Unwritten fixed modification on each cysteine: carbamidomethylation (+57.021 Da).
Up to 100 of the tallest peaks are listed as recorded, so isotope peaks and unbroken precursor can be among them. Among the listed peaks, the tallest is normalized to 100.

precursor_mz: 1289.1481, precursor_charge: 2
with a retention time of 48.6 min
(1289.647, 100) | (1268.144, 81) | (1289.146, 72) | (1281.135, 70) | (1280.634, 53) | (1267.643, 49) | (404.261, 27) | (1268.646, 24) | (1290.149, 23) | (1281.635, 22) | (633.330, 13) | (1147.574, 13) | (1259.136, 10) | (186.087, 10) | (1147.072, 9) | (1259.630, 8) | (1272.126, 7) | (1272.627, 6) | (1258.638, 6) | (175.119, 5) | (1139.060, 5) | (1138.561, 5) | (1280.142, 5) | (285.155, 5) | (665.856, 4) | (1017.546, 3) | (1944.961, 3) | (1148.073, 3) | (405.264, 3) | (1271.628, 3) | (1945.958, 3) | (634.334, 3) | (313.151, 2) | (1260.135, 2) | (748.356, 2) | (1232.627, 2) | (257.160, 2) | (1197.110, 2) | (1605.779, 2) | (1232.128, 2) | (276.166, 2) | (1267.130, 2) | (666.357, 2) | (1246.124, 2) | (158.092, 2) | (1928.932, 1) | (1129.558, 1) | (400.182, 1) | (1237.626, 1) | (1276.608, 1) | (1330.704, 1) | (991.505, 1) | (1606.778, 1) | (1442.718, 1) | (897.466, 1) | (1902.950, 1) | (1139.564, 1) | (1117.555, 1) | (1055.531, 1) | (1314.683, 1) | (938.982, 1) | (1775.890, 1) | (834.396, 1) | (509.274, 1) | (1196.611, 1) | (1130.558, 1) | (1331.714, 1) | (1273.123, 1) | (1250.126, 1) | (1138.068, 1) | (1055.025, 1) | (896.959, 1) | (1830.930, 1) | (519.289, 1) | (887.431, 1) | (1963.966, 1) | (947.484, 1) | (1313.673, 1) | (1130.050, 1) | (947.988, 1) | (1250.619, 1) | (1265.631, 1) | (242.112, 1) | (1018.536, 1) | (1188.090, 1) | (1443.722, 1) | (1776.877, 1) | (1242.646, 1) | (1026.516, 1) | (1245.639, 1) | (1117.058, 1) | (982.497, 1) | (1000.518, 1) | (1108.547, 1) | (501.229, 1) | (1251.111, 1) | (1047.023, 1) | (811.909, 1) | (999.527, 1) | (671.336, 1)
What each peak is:
ion	m/z
y1 +R	175.119
y2 +T	276.166
y3 +K	404.261
y4 +D	519.289
y5 +N	633.330
y6 +D	748.356
y8 +LR	1017.546
y11 +ALE	1330.704
y13^2+ +YE	811.909
y15^2+ +GI	896.959
y16^2+ +T	947.484
y18^2+ +AS	1026.516
y19^2+ +G	1055.025
y21^2+ +PS	1147.072
y22^2+ +V	1196.611
y23^2+ +A	1232.128
b2 +(carb)-AA	186.087
b3 +V	285.155
b19	1944.961
y7-17	887.431
y8-18	999.527
y8-17	1000.518
y9-17	1129.558
y10-17	1242.646
y11-17	1313.673
y12-17	1442.718
y13-17	1605.779
y15-17	1775.890
y17-17	1963.966
y21-18^2+	1138.068
y21-17^2+	1138.561
y22-17^2+	1188.090
a2	158.092
a3	257.160
p-18^2+	1280.142
p-17^2+	1280.634
p^2+	1289.146
int. PSG	242.112
int. PSGA	313.151
int. PSGAS	400.182
int. PSGAST	501.229
y3 isotope	405.264
y5 isotope	634.334
y15^2+ isotope	897.466
y16^2+ isotope	947.988
y19^2+ isotope	1055.531
y9-17 isotope	1130.558
y21-17^2+ isotope	1139.060
y21-17^2+ 2nd isotope	1139.564
y21^2+ isotope	1147.574
y21^2+ 2nd isotope	1148.073
y22^2+ isotope	1197.110
y23^2+ isotope	1232.627
p-17^2+ isotope	1281.135
p-17^2+ 2nd isotope	1281.635
p^2+ isotope	1289.647
p^2+ 2nd isotope	1290.149
y11-17 isotope	1314.683
y11 isotope	1331.714
y12-17 isotope	1443.722
y13-17 isotope	1606.778
b19 isotope	1945.958
Proposed peptide: (carb)-AAVPSGASTGIYEALELRDNDKTR
Chance of being right: 99%
Modifications: carbamylation on the N-terminus
Error: -0.5 ppm
Matched intensity: 69%
Backbone bonds with an ion: 16 of 23
Residues the ladder does not order: P4-S5, A7-S8, G10-I11, Y12-E13, A14-E16, L17-R18

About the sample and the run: The analysed material came from Homo sapiens. Recorded for this sample: clinical group: histologically normal; time: fetal; material: testis; extract: basic reversed-phase peptide fractionation; method: basic reversed-phase fractionation, LTQ Orbitrap Elite; fraction: 03. Proteolysis: trypsin. Tandem mass spectra were obtained by HCD.